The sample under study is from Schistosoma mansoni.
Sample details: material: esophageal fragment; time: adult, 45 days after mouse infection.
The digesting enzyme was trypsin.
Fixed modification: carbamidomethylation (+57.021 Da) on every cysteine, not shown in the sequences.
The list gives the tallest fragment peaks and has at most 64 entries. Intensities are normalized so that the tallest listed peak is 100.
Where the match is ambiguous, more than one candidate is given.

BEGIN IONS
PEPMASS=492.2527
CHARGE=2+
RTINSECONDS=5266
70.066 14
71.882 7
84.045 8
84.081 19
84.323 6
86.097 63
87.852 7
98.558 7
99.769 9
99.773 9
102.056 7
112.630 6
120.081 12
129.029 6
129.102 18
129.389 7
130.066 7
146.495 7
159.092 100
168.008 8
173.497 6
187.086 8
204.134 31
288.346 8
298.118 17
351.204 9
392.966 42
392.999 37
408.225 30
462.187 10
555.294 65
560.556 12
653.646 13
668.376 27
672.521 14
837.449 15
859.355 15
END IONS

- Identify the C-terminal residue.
  That is lysine (K).

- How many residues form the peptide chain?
  Residue count: 8.

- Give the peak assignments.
  y2 +GK = 204.134 | y3 +F = 351.204 | y4 +G = 408.225 | y5 +F = 555.294 | y6 +L = 668.376 | y1-H2O = 129.102 | b2-H2O = 298.118 | a1 = 102.056 | imm. K-NH3 = 84.081 | imm. L/I = 86.097 | imm. F = 120.081 | imm. W = 159.092

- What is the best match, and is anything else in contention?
  (ac)-SWLFGFGK (very high)

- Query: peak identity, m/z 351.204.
  The peak at m/z 351.204 is y3: the last 3 residues (FGK), charge 1+.

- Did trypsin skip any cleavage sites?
  It has none.